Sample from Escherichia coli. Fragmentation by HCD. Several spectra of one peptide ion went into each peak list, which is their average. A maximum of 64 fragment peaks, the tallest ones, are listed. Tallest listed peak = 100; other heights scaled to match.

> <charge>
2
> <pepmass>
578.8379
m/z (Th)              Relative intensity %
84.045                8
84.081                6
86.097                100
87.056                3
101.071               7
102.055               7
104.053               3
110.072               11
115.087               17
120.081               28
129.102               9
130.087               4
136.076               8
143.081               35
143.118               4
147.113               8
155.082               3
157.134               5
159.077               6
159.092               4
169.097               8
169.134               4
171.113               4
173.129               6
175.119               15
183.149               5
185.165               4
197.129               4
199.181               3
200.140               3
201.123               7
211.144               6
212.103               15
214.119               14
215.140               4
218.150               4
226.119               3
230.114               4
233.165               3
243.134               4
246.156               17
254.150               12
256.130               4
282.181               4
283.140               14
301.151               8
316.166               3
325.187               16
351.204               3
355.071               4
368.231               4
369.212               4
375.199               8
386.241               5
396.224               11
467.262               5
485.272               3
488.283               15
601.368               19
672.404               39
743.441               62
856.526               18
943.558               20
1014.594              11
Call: AAASLAAILEAR (confident, 99%)
Modified residues: none; Molecular formula: C50H89N15O16; Theoretical neutral mass: 1155.6612 Da; Residues whose order the peaks leave open: none
Annotation: 84.045 imm(E-H2O), 86.097 imm(L/I), 102.055 imm(E), 115.087 a2, 143.081 b2, 159.077 internal AS, 173.129 internal SL-CO, 175.119 y1, 201.123 internal SL, 212.103 internal AAS-H2O, 214.119 b3, 215.140 internal LE-CO, 230.114 internal AAS, 243.134 internal LE, 246.156 y2, 283.140 b4-H2O, 301.151 b4, 375.199 y3, 396.224 b5-H2O, 467.262 b6-H2O, 485.272 b6, 488.283 y4, 601.368 y5, 672.404 y6, 743.441 y7, 856.526 y8, 943.558 y9, 1014.594 y10